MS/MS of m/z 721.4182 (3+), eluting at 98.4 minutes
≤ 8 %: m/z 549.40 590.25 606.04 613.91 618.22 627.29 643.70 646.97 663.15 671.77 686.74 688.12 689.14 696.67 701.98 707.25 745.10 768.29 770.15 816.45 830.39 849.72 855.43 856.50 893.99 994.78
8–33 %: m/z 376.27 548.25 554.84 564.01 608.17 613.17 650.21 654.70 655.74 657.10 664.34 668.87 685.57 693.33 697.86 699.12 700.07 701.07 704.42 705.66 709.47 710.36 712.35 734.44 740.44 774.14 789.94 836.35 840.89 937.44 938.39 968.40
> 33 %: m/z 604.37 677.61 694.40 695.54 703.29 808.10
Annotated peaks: b11-H2O 2+ (604.37); b14 2+ (808.10); b12 2+ (677.61); y4 (548.25); y7 (937.44); b13 2+ (734.44); b10-H2O 2+ (554.84); y12 2+ or a6 (712.35); b12-H2O 2+ (668.87); b11 2+ (613.17); b10 2+ (564.01); b6 (740.44); b8 (968.40); y11 2+ (654.70); y7 M+1 (938.39); b15 2+ (856.50); b5 (627.29); y4 M+1 (549.40); b7 (855.43); y13 2+ (768.29)
What it could be:
1) [TMT6plex]-AVAGVIDLGTVEIFPIYR [fairly confident]
Error: -1.0 ppm
Matched intensity: 41%
Cleavages seen: 10 of 17
Precursor neutral mass: 2161.233 Da
Order not shown by the fragments: A1-V5, G9-T10, I16-R18

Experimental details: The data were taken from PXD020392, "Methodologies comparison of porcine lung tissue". This one is from Sus scrofa domesticus. Proteolysis: trypsin. Fragment spectra were generated by CID and measured on Orbitrap Fusion Lumos. Fragment masses are of low resolution, good to about 0.5 m/z.